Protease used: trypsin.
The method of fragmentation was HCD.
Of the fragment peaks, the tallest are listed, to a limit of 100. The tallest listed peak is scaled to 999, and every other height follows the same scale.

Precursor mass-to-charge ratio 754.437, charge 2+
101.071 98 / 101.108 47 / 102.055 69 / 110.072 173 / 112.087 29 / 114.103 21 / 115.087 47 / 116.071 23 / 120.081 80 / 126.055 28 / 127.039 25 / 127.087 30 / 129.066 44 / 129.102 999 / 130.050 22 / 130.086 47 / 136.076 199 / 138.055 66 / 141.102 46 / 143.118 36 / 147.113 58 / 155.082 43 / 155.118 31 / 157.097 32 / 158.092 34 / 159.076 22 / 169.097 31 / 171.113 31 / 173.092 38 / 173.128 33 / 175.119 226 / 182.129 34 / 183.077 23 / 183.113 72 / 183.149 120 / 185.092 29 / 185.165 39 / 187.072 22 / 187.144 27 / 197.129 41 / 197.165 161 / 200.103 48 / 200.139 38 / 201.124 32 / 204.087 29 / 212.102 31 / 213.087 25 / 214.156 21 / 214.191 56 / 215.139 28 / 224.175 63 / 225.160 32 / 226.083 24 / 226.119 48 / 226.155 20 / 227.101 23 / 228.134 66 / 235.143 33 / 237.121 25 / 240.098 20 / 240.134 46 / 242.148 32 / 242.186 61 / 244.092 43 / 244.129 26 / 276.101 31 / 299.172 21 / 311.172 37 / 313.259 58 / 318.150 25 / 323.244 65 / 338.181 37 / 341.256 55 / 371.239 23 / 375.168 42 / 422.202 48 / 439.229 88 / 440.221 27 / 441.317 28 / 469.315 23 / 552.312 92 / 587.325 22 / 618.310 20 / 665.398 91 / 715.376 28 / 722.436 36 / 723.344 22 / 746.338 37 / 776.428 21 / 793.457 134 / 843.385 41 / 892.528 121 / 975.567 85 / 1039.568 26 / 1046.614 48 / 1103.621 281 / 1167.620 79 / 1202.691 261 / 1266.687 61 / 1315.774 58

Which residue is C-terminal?
R, that is, arginine.

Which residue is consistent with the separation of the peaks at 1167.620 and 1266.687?
The gap comes to 99.067. The residue that fits is valine (V), residue mass 99.068.

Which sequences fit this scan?
KIVGAM[+15.9949]VQIITYR [0.99]

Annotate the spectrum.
{"y1": 175.119, "y2": 338.181, "y3": 439.229, "y4": 552.312, "y5": 665.398, "y6": 793.457, "y7": 892.528, "y8": 1039.568, "y10": 1167.620, "y11": 1266.687, "b2": 242.186, "b3": 341.256, "b5": 469.315, "y1-NH3": 158.092, "y3-NH3": 422.202, "y6-NH3": 776.428, "y8-CH4SO": 975.567, "y10-CH4SO": 1103.621, "y11-CH4SO": 1202.691, "y12-CH4SO": 1315.774, "b2-H2O": 224.175, "b2-NH3": 225.160, "b3-H2O": 323.244, "a1": 101.108, "a2": 214.191, "a3": 313.259, "a5": 441.317, "precursor-CH4SO++": 722.436, "internal VGA": 228.134, "internal GAM[+15.9949]": 276.101, "internal AM[+15.9949]V": 318.150, "internal M[+15.9949]VQ": 375.168, "imm. Q": 101.071, "imm. R-NH3": 112.087, "imm. Y": 136.076}

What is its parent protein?
Myeloperoxidase (MPO, P05164), residues 448 to 460.

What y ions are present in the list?
y1, y2, y3, y4, y5, y6, y7, y8, y10 and y11.